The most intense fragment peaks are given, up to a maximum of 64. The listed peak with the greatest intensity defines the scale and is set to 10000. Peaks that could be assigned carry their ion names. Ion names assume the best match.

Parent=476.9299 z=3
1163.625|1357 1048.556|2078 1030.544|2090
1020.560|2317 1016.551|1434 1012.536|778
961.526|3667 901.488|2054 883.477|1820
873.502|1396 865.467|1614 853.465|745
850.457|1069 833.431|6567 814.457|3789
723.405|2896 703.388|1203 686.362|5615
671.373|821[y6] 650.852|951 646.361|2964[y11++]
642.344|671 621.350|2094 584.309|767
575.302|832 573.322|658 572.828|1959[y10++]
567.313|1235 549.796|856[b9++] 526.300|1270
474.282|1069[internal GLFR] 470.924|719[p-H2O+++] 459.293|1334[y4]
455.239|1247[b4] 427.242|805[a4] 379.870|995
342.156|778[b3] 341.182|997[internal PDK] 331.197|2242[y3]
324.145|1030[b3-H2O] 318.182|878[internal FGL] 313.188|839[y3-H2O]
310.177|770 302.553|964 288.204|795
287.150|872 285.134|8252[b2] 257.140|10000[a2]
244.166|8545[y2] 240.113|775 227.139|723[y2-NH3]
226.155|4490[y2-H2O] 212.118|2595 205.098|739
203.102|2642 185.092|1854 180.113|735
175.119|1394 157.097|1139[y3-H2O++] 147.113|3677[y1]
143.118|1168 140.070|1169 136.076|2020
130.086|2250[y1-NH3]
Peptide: HFGLFRPDKSPK - fair
Precursor neutral mass: 1427.768 Da

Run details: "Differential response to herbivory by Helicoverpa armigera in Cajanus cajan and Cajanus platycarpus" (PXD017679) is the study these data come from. In terms of species, the sample is from Cajanus cajan. The sample: material: leaf. The peptides come from proteins digested with trypsin. The experiment used Q Exactive HF as its mass spectrometer.